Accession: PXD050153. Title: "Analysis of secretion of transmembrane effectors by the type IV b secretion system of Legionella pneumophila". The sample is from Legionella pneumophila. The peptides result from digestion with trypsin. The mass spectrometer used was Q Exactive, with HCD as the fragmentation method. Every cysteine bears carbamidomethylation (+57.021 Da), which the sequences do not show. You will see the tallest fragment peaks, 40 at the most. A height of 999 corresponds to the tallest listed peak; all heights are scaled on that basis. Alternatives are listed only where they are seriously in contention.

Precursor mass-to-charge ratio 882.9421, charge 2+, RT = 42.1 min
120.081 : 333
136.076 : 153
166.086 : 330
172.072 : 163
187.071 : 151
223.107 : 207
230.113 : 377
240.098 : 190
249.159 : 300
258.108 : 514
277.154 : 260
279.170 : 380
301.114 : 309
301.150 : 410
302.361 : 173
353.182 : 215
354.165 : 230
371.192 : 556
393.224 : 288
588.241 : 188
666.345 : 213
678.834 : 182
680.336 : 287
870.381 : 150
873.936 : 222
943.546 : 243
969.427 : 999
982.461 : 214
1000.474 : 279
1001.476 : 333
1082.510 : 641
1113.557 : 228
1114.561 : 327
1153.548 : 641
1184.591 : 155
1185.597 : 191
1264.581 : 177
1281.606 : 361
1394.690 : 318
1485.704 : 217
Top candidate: QEILQAISSDTADAFR
Certainty: near certain
Alternative assignments: none
Bonds covered: 8 of 15
Order taken from the database: Q1-E2, S8-D10, T11-D13, A14-R16
Fragment ions:
F immonium: 120.081
int AD: 187.071
a2+: 230.113
b2-H2O+: 240.098
b2+: 258.108
b3-H2O+: 353.182
b3-NH3+: 354.165
b3+: 371.192
y3+: 393.224
b6-NH3+: 666.345
y6+: 680.336
p-H2O++: 873.936
y9+: 969.427
y10+: 1082.510
y11+: 1153.548
y12-NH3+: 1264.581
y12+: 1281.606
y13+: 1394.690